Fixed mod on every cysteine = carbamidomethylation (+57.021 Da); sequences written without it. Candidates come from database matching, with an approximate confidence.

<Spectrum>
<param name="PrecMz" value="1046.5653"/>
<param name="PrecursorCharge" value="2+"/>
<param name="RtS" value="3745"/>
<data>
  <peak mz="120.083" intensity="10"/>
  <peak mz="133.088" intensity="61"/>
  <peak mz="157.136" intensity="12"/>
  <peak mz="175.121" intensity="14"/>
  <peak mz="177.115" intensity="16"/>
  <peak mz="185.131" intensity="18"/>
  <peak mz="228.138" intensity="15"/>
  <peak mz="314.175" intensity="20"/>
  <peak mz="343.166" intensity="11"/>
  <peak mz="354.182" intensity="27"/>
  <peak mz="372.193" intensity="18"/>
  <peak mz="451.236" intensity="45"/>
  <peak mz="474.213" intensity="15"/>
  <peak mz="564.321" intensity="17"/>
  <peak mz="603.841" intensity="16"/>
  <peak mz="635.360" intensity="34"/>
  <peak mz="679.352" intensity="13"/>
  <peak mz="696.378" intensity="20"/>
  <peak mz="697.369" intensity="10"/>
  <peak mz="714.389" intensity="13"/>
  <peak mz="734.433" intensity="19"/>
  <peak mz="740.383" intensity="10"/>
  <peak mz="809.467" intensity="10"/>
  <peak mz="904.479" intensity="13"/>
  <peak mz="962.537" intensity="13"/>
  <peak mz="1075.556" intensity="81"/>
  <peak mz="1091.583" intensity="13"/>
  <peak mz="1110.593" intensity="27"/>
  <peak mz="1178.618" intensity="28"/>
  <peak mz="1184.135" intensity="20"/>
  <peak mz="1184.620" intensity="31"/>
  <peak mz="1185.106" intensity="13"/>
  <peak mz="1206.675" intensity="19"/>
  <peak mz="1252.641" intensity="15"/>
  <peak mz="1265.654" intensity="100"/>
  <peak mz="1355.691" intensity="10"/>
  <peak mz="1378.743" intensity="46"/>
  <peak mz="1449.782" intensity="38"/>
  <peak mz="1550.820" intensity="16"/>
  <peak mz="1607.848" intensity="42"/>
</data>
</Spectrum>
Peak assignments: 175.121 is y_1 +R, 451.236 is y_3 +FE, 564.321 is y_4 +I, 635.360 is y_5 +A, 734.433 is y_6 +V, 962.537 is y_8 +EV, 1091.583 is y_9 +E, 1178.618 is y_10 +S, 1265.654 is y_11 +S, 1378.743 is y_12 +I, 1449.782 is y_13 +A, 1550.820 is y_14 +T, 1607.848 is y_15 +G, 904.479 is y_17 2+ +SL, 228.138 is b_2 +IN, 372.193 is b_4 +GS, 714.389 is b_8, 354.182 is b_4-H2O, 696.378 is b_8-H2O, 697.369 is b_8-NH3, 809.467 is b_9-H2O, 157.136 is internal-AI-CO, 185.131 is internal-AI, 120.083 is imm(F)
ID: INGSLGTAISSEEVVAIFER - 0.99
Modifications: none
Calculated mass: 2091.0848 Da
Mass error: +14.9 ppm
Intensity explained: 61%
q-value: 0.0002
From protein: Phenylalanine--tRNA ligase beta subunit (pheT, A0AAW8RFV6)
Taxon: Carnobacterium divergens
Precursor neutral mass: 2091.116 Da
Order not shown by the fragments: I1-N2, E13-V14, F18-E19

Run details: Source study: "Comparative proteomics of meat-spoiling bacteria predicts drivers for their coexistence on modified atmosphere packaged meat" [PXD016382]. Sample conditions: material: bacterial cells; medium: meat simulation medium; time: exponential growth phase. Peptides were generated by digestion with trypsin. Fragment spectra were generated by HCD and measured on Q Exactive HF-X.